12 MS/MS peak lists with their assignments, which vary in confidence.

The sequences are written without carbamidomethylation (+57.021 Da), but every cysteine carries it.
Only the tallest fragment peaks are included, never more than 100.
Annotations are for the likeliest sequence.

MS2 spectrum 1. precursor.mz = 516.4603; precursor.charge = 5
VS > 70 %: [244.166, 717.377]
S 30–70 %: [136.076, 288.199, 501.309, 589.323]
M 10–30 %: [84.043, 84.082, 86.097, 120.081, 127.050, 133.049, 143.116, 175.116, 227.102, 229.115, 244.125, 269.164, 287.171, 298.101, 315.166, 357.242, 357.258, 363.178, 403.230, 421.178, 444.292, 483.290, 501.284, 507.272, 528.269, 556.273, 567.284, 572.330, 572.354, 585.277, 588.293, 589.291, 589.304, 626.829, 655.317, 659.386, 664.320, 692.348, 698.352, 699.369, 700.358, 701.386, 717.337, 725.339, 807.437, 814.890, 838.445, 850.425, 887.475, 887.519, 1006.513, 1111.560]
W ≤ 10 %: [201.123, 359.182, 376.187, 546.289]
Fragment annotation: y2 +PK = 244.17, y3 +L = 357.24, y5 +GS = 501.31, y6 +A = 572.33, b3 +KGE = 315.17, b6 +ICH = 725.34, b6++ = 363.18, b9 +LLC = 1111.56, b9++ = 556.27, b13++ = 814.89, b14++ +A = 850.43, b14+++ = 567.28, y5-H2O = 483.29, y8-NH3 = 699.37, a3 = 287.17, immonium E-H2O = 84.04, immonium K-NH3 = 84.08, immonium L/I = 86.10, immonium Y = 136.08
Likeliest peptide: KGEICHLLCKPEYAYGSAGSLPK (fairly confident, 90%)
Precursor error: -2.7 ppm | Backbone bonds with an ion: 9 of 22 | Neutral mass: 2577.265 Da

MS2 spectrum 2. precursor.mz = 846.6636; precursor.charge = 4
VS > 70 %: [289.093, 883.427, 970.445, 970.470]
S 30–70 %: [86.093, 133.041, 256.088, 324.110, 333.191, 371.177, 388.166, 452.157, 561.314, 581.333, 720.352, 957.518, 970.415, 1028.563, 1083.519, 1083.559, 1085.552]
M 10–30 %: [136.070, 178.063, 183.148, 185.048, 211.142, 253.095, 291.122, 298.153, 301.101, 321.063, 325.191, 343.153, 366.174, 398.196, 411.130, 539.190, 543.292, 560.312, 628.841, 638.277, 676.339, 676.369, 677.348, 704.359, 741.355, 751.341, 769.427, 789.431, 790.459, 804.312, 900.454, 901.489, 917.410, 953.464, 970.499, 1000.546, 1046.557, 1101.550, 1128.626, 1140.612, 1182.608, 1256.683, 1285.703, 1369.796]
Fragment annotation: y2 +WK = 333.19, y4 +QV = 560.31, y5 +C = 720.35, y6 +Y = 883.43, y7 +S = 970.45, y8 +L = 1083.52, y9 +V = 1182.61, b7 = 804.31, y4-NH3 = 543.29, b3-H2O = 256.09, internal-CPL = 371.18, internal-CQV = 388.17, internal-SYCQ = 539.19, internal-PNIVH = 561.31, internal-PLLEQ = 581.33, internal-PNIVHD = 676.34
Likeliest peptide: DSACCPLLEQPNIVHDLPAAVLSYCQVWK (fairly confident, 90%)
Precursor error: +3.1 ppm | Backbone bonds with an ion: 8 of 28 | Neutral mass: 3382.625 Da

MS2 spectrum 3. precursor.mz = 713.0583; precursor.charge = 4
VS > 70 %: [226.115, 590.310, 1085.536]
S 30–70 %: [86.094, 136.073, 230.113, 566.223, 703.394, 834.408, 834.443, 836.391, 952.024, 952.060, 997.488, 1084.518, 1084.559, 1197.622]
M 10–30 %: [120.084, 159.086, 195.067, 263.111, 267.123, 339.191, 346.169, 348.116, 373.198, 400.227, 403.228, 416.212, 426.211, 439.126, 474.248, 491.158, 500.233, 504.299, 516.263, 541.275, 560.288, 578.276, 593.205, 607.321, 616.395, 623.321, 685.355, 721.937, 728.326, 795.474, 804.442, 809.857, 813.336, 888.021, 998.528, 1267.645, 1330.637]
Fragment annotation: y5 = 590.31, y6 +I = 703.39, y7 +M = 834.44, y8 +Y = 997.49, y9 +S = 1084.52, y10 +I = 1197.62, b2 +TQ = 230.11, immonium L/I = 86.09, immonium F = 120.08
Likeliest peptide: TQTDFNDMEDDDPQISYMISAWAR (fairly confident, 90%)
Precursor error: +3.0 ppm | Backbone bonds with an ion: 7 of 23 | Neutral mass: 2848.204 Da

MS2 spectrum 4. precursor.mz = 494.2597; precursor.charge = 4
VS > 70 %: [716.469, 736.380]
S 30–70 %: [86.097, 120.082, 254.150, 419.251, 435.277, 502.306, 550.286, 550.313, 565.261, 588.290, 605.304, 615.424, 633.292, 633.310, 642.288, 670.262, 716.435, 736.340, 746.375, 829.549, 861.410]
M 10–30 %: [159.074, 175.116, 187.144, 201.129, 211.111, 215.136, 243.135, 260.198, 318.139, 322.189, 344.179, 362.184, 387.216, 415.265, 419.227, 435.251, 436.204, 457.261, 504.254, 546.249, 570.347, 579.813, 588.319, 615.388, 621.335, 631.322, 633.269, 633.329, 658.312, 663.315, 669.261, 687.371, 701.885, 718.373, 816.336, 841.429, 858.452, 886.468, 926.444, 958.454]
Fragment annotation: y1 +R = 175.12, y5 = 633.29, y6 +I = 746.38, y11++ = 687.37, b2 +TI = 215.14, b3 +E = 344.18, a2 = 187.14, immonium L/I = 86.10
Likeliest peptide: TIEWAEEIKKIEEAER (fairly confident, 90%)
Precursor error: -0.4 ppm | Backbone bonds with an ion: 6 of 15 | Neutral mass: 1973.010 Da

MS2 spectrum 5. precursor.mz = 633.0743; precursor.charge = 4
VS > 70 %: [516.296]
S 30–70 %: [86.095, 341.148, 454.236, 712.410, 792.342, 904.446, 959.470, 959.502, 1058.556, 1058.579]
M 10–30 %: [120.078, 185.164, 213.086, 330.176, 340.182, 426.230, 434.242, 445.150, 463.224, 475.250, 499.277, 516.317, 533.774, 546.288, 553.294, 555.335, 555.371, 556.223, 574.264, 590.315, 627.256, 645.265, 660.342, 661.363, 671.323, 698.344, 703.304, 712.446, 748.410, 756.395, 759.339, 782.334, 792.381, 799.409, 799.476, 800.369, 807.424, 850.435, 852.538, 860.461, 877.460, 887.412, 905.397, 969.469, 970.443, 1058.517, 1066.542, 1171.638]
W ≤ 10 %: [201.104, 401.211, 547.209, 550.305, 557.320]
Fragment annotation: y4 = 516.30, y6 +PV = 712.41, y8 +CS = 959.47, y9 +V = 1058.56, y10 +I = 1171.64, y13++ +PDQ = 756.40, b4 = 463.22, b7 +EEA = 792.34, y4-NH3 = 499.28, y15-H2O++ = 860.46, b3-H2O = 330.18, b6-H2O = 703.30, b8-H2O = 887.41, internal-PDQ = 341.15, immonium L/I = 86.10, immonium F = 120.08
Likeliest peptide: FSLDEEAILPDQIVCSPVPMLR (fairly confident, 90%)
Precursor error: +1.0 ppm | Backbone bonds with an ion: 8 of 21 | Neutral mass: 2528.268 Da

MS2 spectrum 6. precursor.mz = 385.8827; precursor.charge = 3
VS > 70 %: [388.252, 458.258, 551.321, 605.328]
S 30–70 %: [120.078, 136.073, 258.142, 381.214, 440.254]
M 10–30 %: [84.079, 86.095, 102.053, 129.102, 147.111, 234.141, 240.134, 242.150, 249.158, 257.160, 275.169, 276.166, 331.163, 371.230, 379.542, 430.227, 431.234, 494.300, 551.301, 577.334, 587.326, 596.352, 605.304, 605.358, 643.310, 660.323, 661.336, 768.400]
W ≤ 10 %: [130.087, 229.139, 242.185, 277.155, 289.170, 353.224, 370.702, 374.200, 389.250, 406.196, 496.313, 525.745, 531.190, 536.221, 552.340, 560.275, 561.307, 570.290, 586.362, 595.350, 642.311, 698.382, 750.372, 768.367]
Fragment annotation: y1 +K = 147.11, y2 +Q = 275.17, y3 +I = 388.25, y4 +Y = 551.32, y4++ = 276.17, y5 +F = 698.38, b2 +KL = 242.19, b3 +E = 371.23, b4 +S = 458.26, b5 +F = 605.33, b6 +Y = 768.40, y1-H2O = 129.10, y1-NH3 = 130.09, y2-H2O = 257.16, y2-NH3 = 258.14, b3-H2O = 353.22, b4-H2O = 440.25, b5-H2O = 587.33, b6-H2O = 750.37, a5 = 577.33, internal-IQ = 242.15, internal-YI-CO = 249.16, internal-YI = 277.16, immonium K-NH3 = 84.08, immonium L/I = 86.10, immonium E = 102.05, immonium F = 120.08, immonium Y = 136.07
Likeliest peptide: KLESFYIQK (confident, 99%)
Precursor error: -6.3 ppm | Backbone bonds with an ion: 7 of 8 | Neutral mass: 1154.626 Da

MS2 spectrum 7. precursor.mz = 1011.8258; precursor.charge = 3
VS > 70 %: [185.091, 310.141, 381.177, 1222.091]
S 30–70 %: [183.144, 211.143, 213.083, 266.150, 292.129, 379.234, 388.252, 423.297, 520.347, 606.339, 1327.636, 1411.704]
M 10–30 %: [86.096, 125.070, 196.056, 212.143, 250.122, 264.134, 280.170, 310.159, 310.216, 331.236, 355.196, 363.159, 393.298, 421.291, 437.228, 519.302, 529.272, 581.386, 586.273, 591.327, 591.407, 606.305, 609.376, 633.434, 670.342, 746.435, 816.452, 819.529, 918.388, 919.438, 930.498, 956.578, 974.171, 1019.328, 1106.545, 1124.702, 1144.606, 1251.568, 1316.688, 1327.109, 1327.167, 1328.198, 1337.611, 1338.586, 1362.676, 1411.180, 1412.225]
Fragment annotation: y24++ = 1327.17, y25++ +A = 1362.68, y26++ +P = 1411.18, b2 +DP = 213.08, b3 +P = 310.14, b4 +A = 381.18, b3-H2O = 292.13, a2 = 185.09, internal-PPA = 266.15, immonium L/I = 86.10
Likeliest peptide: DPPAASTMQVLLLTSAEDLDCTPGFQQK (tentative, 50%)
Neutral mass: 3032.456 Da

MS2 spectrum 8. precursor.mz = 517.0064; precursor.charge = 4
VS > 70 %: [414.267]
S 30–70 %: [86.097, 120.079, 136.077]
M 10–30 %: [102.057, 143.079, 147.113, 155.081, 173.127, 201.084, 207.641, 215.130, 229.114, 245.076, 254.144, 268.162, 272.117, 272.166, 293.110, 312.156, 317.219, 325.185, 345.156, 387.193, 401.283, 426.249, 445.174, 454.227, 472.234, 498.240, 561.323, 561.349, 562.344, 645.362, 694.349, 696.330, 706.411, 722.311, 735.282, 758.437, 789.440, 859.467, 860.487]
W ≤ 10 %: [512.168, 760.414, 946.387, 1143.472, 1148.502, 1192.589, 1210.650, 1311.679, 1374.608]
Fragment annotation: y1 +K = 147.11, y3 +GL = 317.22, y4 +P = 414.27, y4++ = 207.64, y5 +F = 561.35, b2 +AA = 143.08, b5 +ESL = 472.23, b11 = 1148.50, y10-NH3 = 1192.59, b5-H2O = 454.23, internal-PGL = 268.16, immonium L/I = 86.10, immonium F = 120.08, immonium Y = 136.08
Likeliest peptide: AAESLADPTEYENLFPGLK (fairly confident, 90%)
Precursor error: -4.2 ppm | Backbone bonds with an ion: 7 of 18 | Neutral mass: 2063.996 Da

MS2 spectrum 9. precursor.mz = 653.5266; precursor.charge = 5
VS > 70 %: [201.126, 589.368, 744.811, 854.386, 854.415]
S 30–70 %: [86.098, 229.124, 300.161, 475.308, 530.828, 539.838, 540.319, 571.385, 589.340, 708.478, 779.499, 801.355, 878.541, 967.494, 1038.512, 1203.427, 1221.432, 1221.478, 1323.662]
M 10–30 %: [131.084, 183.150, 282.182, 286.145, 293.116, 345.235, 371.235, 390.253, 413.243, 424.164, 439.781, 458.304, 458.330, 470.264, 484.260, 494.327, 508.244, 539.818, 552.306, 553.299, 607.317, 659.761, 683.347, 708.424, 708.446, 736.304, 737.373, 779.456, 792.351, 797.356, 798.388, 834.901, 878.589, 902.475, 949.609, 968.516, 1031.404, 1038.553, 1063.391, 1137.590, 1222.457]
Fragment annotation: y4 = 552.31, y5 +M = 683.35, y7 +GN = 854.42, y8 +L = 967.49, y9 +A = 1038.51, y10 +V = 1137.59, y12 +GE = 1323.66, b11 = 1221.48, b12++ +P = 659.76, b14++ +IG = 744.81, b15++ +L = 801.36, y3-H2O = 371.24, b9-H2O = 1031.40, b11-H2O = 1203.43, b14-NH3++ = 736.30, b15-H2O++ = 792.35, internal-LLGE = 413.24, immonium L/I = 86.10
Likeliest peptide: SANYCHTSQGDPIGLILLGEVALGNMYELK (fairly confident, 90%)
Precursor error: -1.1 ppm | Backbone bonds with an ion: 11 of 29 | Neutral mass: 3262.597 Da

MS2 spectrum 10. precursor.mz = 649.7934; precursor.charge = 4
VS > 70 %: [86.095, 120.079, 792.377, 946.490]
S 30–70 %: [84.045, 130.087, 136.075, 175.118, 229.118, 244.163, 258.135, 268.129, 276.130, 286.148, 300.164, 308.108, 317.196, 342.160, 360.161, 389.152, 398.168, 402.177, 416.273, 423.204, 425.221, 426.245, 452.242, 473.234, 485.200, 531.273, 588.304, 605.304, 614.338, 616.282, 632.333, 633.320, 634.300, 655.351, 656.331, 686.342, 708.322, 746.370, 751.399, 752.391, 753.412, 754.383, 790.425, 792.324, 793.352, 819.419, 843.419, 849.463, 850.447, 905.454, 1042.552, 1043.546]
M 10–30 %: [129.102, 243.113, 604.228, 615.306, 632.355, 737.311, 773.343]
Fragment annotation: y1 +R = 175.12, y3 +AA = 317.20, y6 +TDV = 632.33, y7 +C = 792.38, y8 +L = 905.45, y3-NH3 = 300.16, y6-NH3 = 615.31, b6-H2O = 708.32, immonium Q-NH3 = 84.05, immonium L/I = 86.10, immonium F = 120.08
Likeliest peptide: TTTFFQFCNADSGTLLCTDVAAR (tentative, 60%)
Neutral mass: 2595.144 Da

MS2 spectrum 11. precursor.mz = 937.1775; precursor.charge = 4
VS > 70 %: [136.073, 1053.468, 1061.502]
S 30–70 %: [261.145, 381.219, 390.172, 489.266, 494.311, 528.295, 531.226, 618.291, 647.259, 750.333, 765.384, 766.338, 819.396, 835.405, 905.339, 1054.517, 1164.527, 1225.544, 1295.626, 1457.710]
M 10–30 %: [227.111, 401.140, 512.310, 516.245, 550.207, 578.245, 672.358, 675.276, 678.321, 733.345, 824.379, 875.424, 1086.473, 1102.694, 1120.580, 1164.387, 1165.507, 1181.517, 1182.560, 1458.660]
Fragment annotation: y4 = 489.27, y6 +FE = 765.38, y8 +CQ = 1053.47, y9 +Q = 1181.52, b5 = 512.31, b7 +CY = 835.41, b9 +PE = 1061.50, y7-H2O = 875.42, b4-H2O = 381.22, immonium Y = 136.07
Likeliest peptide: SPLTICYPEYAGSNTYEEAAAYIQCQFEDLNK (tentative, 60%)
Neutral mass: 3744.681 Da

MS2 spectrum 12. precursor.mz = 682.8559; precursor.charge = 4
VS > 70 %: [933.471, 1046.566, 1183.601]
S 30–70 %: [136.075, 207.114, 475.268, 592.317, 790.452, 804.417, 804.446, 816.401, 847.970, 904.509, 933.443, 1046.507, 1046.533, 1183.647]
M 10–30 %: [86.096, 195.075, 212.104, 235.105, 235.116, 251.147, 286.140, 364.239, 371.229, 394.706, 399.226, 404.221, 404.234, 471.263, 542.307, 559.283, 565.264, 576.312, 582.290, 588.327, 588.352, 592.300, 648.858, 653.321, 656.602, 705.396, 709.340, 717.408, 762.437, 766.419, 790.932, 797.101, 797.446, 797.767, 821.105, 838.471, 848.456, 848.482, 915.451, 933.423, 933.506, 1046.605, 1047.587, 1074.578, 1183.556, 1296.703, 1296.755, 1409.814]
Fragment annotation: b9 = 1183.65, b9++ = 592.32, b10 +L = 1296.70, b10++ = 648.86, b11 +L = 1409.81, b11++ = 705.40, b13++ +VA = 790.45, b16++ +GTQ = 933.51, immonium L/I = 86.10
Likeliest peptide: TPPRLFWVWLLVAGTQGVNDGDMR (tentative, 60%)
Neutral mass: 2727.394 Da

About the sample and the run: The material is from Homo sapiens. Shotgun proteome profiling of a human induced pluripotent stem cell line using a long monolithic silica C18 column without prefractionation. Replicate injections were measured to build a protein database; no experimental comparison is designed. The proteins underwent trypsin digestion. MS used: TripleTOF 5600.